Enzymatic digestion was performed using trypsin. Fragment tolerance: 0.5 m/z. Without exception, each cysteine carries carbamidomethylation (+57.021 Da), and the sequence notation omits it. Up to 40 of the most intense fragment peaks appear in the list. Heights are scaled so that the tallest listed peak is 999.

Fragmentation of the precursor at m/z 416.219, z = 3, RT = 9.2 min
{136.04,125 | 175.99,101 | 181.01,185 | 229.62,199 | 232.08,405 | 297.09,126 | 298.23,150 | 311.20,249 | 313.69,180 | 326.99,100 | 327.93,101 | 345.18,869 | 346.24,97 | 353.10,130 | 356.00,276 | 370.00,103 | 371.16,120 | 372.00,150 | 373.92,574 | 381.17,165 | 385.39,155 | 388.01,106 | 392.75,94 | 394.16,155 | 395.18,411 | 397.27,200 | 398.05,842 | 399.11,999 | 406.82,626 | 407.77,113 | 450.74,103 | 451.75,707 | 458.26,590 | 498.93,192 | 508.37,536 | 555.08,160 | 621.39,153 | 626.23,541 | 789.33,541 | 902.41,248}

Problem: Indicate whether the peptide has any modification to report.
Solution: Yes. Modification(s): cyclisation to pyroglutamate on the N-terminus.

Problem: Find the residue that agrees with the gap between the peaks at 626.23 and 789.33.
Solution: The spacing comes out at 163.10. That corresponds to tyrosine (Y), residue mass 163.06.

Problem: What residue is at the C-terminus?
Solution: Arginine, written R.

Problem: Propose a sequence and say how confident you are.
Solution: [Gln->pyro-Glu]-QKADEAYLIGR - very strong, 99%

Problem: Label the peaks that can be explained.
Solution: y3 (345.18), b8++ (451.75), y4 (458.26), b6 (626.23), b7 (789.33), b9++ (508.37), b7++ (395.18), y2 (232.08), b3 or y5++ (311.20), b8 (902.41), y4++ (229.62), b6++ (313.69), b5 (555.08), y5 (621.39), Imm-Y (136.04)